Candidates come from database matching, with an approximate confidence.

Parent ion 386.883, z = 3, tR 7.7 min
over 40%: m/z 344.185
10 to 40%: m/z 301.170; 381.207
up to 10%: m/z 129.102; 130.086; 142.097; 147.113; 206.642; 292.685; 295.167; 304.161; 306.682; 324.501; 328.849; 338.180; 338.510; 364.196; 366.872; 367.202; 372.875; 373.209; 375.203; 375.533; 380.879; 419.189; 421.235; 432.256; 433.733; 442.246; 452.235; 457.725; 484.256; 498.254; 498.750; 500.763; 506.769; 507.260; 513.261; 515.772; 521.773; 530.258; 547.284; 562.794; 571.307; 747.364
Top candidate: VRRAEDREK, 99%
Elemental formula: C46H83N19O16
Calculated mass: 1157.6265 Da
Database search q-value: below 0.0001
Protein match: Dynactin subunit 1 (LOC113492373, A0A7E5VBP3)
Taxon: Trichoplusia ni
Measured neutral mass: 1157.627 Da
Order not fixed by the main ion series: V1-R2, A4-E5
Explained peaks: y1-H2O = 129.102 | y1-NH3 = 130.086 | y1 = 147.113 | b3²⁺ = 206.642 | b5²⁺ = 306.682 | b6²⁺ = 364.196 | prec-H2O³⁺ = 380.879 | prec-NH3³⁺ = 381.207 | y3 = 432.256 | b7-NH3²⁺ = 433.733 | b7²⁺ = 442.246 | y7²⁺ = 452.235 | b8-NH3²⁺ = 498.254 | b8²⁺ = 506.769 | y8-NH3²⁺ = 521.773 | y4-NH3 = 530.258 | y4 = 547.284 | y6 = 747.364

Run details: The sample is from Trichoplusia ni. Conditions of this sample: strain: High Five cells; material: purified recombinant human UBR4/KCMF1/CALM1 complex with copurified insect proteins; extract: HisTrap affinity and size-exclusion purification. The digest was prepared with trypsin. Mass spectrometer Orbitrap Exploris 480, fragmentation HCD.